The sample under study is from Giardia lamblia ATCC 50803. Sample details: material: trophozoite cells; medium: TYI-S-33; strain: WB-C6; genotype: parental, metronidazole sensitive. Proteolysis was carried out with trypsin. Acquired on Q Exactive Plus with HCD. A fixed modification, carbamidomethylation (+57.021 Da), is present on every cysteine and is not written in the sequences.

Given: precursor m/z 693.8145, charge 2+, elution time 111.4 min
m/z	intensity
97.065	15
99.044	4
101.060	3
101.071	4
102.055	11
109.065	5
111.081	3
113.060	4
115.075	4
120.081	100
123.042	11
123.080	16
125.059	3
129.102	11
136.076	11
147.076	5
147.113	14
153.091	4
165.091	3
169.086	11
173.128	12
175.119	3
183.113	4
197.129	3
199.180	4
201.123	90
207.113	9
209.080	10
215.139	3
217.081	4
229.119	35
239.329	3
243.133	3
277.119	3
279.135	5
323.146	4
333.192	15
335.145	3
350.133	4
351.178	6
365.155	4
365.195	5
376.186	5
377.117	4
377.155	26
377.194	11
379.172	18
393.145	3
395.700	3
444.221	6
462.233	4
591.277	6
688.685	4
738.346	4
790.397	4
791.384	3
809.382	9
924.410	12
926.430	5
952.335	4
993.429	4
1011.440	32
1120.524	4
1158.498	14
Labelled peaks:
  147.11 y1 +K
  333.19 y2 +W
  462.23 y3 +E
  591.28 y4 +E
  738.35 y5 +F
  809.38 y6 +A
  924.41 y7 +D
  1011.44 y8 +S
  229.12 b2 +DL
  376.19 b3 +F
  129.10 y1-H2O
  444.22 y3-H2O
  993.43 y8-H2O
  201.12 a2
  277.12 internal-FE
  350.13 internal-FSD
  102.06 imm E
  120.08 imm F
Proposed peptides:
  DLFSDAFEEWK (0.99)
Mods: none
Formula: C65H87N13O21
Cleavages seen: 9 of 10
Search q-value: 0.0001
Protein: Vesicle-fusing ATPase (GL50803_00114776, A0A644F2H1)
Neutral mass: 1385.614 Da
Residues the ladder does not order: D1-L2